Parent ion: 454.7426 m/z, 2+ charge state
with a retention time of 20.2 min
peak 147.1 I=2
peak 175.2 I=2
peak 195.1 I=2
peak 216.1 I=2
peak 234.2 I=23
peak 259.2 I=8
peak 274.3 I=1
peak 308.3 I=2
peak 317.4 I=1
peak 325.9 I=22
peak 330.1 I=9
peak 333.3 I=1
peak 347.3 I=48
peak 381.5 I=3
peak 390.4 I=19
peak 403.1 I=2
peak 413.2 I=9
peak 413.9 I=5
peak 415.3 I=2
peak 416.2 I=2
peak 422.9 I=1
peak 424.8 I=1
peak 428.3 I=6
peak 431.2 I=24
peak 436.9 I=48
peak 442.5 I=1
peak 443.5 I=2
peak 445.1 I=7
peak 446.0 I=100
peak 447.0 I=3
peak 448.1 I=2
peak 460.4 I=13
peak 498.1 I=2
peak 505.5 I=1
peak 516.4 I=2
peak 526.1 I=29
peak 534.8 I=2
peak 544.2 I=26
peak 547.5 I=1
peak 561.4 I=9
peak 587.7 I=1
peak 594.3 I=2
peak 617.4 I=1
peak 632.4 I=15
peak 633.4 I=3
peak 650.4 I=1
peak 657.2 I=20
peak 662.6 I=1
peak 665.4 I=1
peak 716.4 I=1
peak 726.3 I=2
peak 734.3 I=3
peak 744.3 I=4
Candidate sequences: {"EM[Oxidation]ATILSK": "confident, 99%"}
Mods: oxidation on M2 | Explained intensity: 56% | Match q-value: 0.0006 | Precursor neutral mass: 907.471 Da | Residues whose order the peaks leave open: none
Peak identities: 147.1: y1, 216.1: y2-18, 234.2: y2, 259.2: b2-18, 330.1: b3-18, 347.3: y3, 390.4: y7(2+), 431.2: b4-18, 443.5: y4-17, 446.0: precursor-18(2+), 460.4: y4, 561.4: y5, 632.4: y6, 633.4: y6 M+1, 744.3: b7-18

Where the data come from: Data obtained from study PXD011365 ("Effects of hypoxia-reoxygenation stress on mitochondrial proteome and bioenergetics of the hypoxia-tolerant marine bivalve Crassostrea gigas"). The origin of the sample is Magallana gigas. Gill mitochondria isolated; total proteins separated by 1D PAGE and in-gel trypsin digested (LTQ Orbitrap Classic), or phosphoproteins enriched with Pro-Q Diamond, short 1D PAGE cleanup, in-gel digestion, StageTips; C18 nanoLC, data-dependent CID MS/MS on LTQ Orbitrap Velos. Experimental condition: material: gill mitochondria. Proteins were proteolysed with trypsin. The experiment used CID for fragmentation. MS2 resolution: low (0.5 m/z tolerance).